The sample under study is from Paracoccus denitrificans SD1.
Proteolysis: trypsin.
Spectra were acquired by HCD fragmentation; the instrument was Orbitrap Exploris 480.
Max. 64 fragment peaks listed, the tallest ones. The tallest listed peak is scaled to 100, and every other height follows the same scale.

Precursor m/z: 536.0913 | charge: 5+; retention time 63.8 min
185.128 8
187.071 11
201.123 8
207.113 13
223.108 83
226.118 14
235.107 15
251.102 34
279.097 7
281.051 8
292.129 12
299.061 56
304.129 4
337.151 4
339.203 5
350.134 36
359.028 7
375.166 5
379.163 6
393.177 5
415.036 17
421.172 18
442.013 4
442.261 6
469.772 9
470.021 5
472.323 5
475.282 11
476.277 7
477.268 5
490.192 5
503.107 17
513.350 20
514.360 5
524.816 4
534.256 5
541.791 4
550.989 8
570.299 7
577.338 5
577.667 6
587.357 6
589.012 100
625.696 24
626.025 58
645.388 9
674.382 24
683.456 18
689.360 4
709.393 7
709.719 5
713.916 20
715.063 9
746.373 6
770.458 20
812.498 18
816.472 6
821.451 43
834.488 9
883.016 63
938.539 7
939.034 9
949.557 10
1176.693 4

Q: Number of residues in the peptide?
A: It contains 23 residues.

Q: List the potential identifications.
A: ADYAISYQPQLHLQVHEGLPLKR, 99%

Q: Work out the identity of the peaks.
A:
589.012 → y(15)^3+
223.108 → internal SY-CO
883.016 → y(15)^2+
350.134 → b(3)
251.102 → internal SY
770.458 → y(13)^2+
513.350 → y(4)
713.916 → y(12)^2+
683.456 → y(6)
812.498 → y(7)
421.172 → b(4)
235.107 → internal YA
226.118 → internal QP
207.113 → internal YA-CO
292.129 → internal YQ
475.282 → y(8)^2+
187.071 → b(2)
949.557 → y(8)
715.063 → y(18)^3+
645.388 → y(11)^2+
834.488 → y(14)^2+
939.034 → y(16)-NH3^2+ isotope
201.123 → internal IS
185.128 → internal AI
938.539 → y(16)-NH3^2+
476.277 → y(12)^3+
279.097 → internal DY
379.163 → internal SYQ
534.256 → b(5)
339.203 → internal PQL
393.177 → a(4)
524.816 → y(9)^2+
1176.693 → y(10)

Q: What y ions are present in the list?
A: y4, y6, y7, y8, y9, y10, y11, y12, y13, y14, y15 and y18.

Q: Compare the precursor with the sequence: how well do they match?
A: Since the calculated m/z is 536.0910, the error works out to +0.7 ppm.

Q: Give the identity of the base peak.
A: At m/z 589.012: y(15)^3+, corresponding to the last 15 residues (PQLHLQVHEGLPLKR), charge 3+.

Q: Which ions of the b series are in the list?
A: b2, b3, b4 and b5.